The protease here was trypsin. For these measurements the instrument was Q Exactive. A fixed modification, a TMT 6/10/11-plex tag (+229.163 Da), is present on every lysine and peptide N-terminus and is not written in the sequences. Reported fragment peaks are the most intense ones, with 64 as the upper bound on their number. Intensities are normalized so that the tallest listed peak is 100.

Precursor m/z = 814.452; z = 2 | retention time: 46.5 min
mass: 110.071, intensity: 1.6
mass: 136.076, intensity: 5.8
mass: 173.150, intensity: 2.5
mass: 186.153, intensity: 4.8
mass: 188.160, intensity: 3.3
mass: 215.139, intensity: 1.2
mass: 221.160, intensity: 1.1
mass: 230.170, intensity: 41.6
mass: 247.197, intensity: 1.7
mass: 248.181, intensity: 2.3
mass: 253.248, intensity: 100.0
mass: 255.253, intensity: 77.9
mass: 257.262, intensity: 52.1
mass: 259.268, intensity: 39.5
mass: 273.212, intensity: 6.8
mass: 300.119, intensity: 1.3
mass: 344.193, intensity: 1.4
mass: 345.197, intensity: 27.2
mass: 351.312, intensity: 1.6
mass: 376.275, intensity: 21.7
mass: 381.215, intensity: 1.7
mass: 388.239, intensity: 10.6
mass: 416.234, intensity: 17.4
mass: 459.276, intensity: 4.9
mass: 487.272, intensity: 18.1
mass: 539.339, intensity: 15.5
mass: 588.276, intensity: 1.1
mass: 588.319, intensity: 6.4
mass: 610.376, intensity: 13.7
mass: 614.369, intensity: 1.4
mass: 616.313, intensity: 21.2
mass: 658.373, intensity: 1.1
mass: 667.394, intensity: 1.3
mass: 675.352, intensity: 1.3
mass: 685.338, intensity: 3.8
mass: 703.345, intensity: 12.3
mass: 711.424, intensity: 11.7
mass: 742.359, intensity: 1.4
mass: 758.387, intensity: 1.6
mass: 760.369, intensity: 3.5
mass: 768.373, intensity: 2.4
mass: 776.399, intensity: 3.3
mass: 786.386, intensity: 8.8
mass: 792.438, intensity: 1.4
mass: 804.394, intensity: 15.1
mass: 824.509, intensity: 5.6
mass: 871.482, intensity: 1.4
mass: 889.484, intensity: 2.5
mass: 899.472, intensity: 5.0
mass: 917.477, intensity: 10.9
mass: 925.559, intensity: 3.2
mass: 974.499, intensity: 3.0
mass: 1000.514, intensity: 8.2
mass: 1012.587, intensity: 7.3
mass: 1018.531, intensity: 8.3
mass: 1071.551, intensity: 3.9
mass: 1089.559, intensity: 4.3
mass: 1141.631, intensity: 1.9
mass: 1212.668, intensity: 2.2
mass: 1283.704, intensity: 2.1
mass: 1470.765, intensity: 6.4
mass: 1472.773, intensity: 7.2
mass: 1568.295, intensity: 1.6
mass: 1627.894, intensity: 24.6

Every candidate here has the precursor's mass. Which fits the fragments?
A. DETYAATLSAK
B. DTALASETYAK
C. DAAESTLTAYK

Option C.

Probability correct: 99%
Peaks accounted for: 376.28 is y_1, 539.34 is y_2, 610.38 is y_3, 711.42 is y_4, 824.51 is y_5, 925.56 is y_6, 1012.59 is y_7, 1141.63 is y_8, 1212.67 is y_9, 1283.70 is y_10, 345.20 is b_1, 416.23 is b_2, 487.27 is b_3, 616.31 is b_4, 703.35 is b_5, 804.39 is b_6, 917.48 is b_7, 1018.53 is b_8, 1089.56 is b_9, 685.34 is b_5-H2O, 786.39 is b_6-H2O, 899.47 is b_7-H2O, 1000.51 is b_8-H2O, 1071.55 is b_9-H2O, 388.24 is a_2, 459.28 is a_3, 588.32 is a_4, 675.35 is a_5, 776.40 is a_6, 889.48 is a_7, 1627.89 is precursor, 136.08 is imm. Y, 230.17 is cleaved tag